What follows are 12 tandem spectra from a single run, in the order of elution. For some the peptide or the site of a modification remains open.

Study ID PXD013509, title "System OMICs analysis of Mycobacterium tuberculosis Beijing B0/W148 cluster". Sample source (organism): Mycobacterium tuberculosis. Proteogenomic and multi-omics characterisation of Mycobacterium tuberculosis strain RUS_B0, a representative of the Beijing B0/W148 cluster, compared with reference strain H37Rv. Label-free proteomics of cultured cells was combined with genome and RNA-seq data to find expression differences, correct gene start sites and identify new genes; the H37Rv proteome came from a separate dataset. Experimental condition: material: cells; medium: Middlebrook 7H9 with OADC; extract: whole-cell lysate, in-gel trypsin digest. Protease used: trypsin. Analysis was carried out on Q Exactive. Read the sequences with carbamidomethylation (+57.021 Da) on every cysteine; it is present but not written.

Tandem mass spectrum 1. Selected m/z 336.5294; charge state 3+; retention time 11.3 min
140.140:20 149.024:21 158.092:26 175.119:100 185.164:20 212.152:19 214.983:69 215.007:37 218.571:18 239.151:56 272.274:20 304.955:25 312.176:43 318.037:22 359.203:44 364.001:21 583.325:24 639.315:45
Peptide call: LVRPTEHR
Estimated confidence: 90%
Assignments: y1-NH3 (158.092) | y1 (175.119) | a2 (185.164) | y2 (312.176) | y5 (639.315)

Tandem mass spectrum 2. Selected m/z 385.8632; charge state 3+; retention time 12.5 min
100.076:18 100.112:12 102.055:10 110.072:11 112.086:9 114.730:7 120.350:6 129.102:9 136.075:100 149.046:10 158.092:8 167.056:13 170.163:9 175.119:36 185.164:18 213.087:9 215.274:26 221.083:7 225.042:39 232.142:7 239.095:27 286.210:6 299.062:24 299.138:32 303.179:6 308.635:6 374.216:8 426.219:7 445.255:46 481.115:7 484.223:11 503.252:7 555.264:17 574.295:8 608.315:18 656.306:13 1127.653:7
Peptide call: VLGTETAGHDR
Estimated confidence: 90%
Assignments: imm E (102.055) | imm H (110.072) | imm R-NH3 (112.086) | y1-NH3 (158.092) | y1 (175.119) | a2 (185.164) | y4 (484.223) | y5 (555.264) | y6 (656.306)

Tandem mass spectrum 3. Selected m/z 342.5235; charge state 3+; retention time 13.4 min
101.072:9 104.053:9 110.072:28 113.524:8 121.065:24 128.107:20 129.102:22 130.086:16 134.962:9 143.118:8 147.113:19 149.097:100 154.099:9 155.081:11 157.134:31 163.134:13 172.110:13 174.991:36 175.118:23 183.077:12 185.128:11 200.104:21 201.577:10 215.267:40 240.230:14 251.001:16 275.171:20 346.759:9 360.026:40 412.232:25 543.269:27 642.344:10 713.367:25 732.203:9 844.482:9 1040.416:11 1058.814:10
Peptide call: LAQAVMHGAK
Estimated confidence: 99%
Assignments: imm Q (101.072) | imm M (104.053) | imm H (110.072) | y1-H2O (129.102) | y1-NH3 (130.086) | y1 (147.113) | a2 (157.134) | b2 (185.128) | y3 (275.171) | y4 (412.232) | y5 (543.269) | y6 (642.344) | y7 (713.367)

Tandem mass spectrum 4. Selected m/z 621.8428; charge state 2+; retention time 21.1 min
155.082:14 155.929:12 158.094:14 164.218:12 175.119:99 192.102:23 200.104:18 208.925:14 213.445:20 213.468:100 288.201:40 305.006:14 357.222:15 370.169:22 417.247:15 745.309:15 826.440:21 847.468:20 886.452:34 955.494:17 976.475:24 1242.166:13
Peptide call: LSRPVTGDELR
Estimated confidence: 90%
Assignments: y1-NH3 (158.094) | y1 (175.119) | y2 (288.201) | b3 (357.222) | y3 (417.247) | b8 (826.440) | y8 (886.452) | b9 (955.494)

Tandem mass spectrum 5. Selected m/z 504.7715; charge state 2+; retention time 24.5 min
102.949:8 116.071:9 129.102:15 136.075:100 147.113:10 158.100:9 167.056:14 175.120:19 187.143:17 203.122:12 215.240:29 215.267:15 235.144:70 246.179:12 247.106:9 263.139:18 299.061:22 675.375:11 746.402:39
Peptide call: YVAGLSGDVK
Estimated confidence: 90%
Assignments: y1-H2O (129.102) | imm Y (136.075) | y1 (147.113) | a2 (235.144) | y2 (246.179) | b2 (263.139) | y7 (675.375) | y8 (746.402)

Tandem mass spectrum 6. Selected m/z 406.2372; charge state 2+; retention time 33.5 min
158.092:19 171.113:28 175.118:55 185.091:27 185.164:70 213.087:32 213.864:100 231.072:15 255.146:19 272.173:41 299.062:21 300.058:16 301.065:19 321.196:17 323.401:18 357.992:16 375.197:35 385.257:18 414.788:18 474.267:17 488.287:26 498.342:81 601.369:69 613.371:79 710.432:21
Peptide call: TPDLLPR
Estimated confidence: 99%
Assignments: y1-NH3 (158.092) | a2 (171.113) | y1 (175.118) | PD-CO internal (185.091) | PD internal (213.087) | y2-NH3 (255.146) | y2 (272.173) | y3 (385.257) | y4 (498.342) | y5 (613.371)

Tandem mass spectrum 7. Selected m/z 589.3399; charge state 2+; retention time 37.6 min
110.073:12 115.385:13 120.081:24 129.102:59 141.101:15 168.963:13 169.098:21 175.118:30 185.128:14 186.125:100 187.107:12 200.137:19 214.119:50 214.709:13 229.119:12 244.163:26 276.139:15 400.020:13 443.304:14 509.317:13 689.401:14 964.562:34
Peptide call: NVGFAVFAKPK
Estimated confidence: 90%
Assignments: imm F (120.081) | y1-H2O (129.102) | a2 (186.125) | AK internal (200.137) | b2 (214.119) | y2 (244.163) | y4 (443.304) | y9 (964.562)

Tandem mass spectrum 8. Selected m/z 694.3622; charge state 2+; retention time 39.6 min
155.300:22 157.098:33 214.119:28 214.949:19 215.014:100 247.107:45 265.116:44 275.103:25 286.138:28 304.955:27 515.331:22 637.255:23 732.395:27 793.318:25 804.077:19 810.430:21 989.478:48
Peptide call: GVELGSNSEVGALR
Estimated confidence: 60%
Assignments: b2 (157.098) | b3 (286.138) | y5 (515.331)

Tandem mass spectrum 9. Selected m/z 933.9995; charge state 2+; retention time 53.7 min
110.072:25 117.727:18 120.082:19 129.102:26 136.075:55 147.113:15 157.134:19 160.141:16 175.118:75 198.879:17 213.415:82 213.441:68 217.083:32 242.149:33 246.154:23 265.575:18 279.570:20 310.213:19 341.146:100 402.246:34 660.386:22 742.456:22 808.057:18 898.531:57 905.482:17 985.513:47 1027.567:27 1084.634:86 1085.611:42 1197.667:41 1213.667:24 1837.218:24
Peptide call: SELPDQLGEGVQIVGVAR
Estimated confidence: 90%
Assignments: y1 (175.118) | b2 (217.083) | y2 (246.154) | PDQ internal (341.146) | y4 (402.246) | y7 (742.456) | y9 (898.531)

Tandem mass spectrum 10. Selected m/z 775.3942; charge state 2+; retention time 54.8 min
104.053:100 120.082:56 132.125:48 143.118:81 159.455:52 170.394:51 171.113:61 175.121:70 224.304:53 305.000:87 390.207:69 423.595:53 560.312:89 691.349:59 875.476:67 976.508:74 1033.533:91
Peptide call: GIMSGAGTALMGIGSAR
Estimated confidence: 99%
Assignments: imm M (104.053) | a2 (143.118) | b2 (171.113) | y1 (175.121) | y4 (390.207) | y6 (560.312) | y7 (691.349) | y9 (875.476) | y10 (976.508) | y11 (1033.533)

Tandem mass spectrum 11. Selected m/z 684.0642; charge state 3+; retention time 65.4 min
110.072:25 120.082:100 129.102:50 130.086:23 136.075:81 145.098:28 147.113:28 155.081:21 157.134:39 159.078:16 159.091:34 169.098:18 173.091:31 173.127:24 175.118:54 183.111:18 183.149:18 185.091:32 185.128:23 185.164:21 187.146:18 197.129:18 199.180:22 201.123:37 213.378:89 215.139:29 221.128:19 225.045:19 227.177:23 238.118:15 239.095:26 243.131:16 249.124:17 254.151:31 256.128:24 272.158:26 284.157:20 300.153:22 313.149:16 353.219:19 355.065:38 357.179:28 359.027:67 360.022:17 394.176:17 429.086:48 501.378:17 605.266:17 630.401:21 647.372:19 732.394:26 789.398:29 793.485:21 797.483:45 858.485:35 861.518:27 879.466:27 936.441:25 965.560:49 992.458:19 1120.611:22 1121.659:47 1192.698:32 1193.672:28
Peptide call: ATTTVITGLAGVTAYEILKK
Estimated confidence: 90%
Assignments: y1-H2O (129.102) | y1-NH3 (130.086) | imm Y (136.075) | a2 (145.098) | y1 (147.113) | b2-H2O (155.081) | b2 (173.091) | b3-H2O (256.128) | b4-H2O (357.179) | y4 (501.378) | y6 (793.485) | b9 (858.485) | y8 (965.560) | y10 (1121.659) | y11 (1192.698)

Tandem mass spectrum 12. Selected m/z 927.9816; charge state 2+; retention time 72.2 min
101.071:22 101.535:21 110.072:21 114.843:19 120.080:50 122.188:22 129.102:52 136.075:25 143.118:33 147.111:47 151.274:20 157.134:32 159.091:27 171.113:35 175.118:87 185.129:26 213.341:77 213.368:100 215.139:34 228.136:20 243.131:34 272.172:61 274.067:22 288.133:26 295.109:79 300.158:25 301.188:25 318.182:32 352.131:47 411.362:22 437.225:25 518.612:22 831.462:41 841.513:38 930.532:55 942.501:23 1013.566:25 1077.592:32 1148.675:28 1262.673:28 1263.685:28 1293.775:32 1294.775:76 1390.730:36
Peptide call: M[Oxidation]FGIQNAFVSVLAQGTR
Estimated confidence: 99%
Assignments: imm Q (101.071) | imm F (120.080) | y1 (175.118) | b3-CH4SO (288.133) | b2 (295.109) | b3 (352.131) | y8 (831.462) | y9 (930.532) | y10 (1077.592) | y12 (1262.673) | y12 isotope (1263.685) | y13 (1390.730)